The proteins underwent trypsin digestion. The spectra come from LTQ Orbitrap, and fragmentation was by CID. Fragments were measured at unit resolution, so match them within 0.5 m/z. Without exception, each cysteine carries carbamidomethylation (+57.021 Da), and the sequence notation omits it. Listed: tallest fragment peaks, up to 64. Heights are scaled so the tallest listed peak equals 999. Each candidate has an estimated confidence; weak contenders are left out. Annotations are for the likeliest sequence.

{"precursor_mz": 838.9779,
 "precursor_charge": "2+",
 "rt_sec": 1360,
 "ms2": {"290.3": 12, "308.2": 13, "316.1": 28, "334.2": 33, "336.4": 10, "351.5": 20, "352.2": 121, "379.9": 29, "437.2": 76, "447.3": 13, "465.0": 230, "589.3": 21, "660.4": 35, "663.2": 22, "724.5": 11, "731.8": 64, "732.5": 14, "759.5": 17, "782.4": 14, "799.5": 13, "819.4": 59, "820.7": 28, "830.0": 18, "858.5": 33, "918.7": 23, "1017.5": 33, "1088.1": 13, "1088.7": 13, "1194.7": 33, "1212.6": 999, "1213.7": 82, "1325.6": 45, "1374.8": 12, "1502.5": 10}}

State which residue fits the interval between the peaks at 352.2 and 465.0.
A difference of 112.8 is observed; it matches leucine or isoleucine (L/I), residue mass 113.1.

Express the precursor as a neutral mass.
The expression (m/z − 1.00728) × 2 evaluates to 1675.941 Da.

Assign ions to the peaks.
589.3 is y5, 660.4 is y6 +A, 858.5 is y8 +VV, 1212.6 is y12, 1325.6 is y13 +I, 731.8 is y14^2 +H, 352.2 is b3 +ITH, 465.0 is b4 +I, 819.4 is b8, 918.7 is b9 +V, 1017.5 is b10 +V, 1088.7 is b11 +A, 1374.8 is b14 +SQA, 1194.7 is y12-18, 334.2 is b3-18, 447.3 is b4-18, 437.2 is a4, 1213.7 is y12 iso1

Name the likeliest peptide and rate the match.
ITHIPTGVVVASQAQR
Match probability: 99%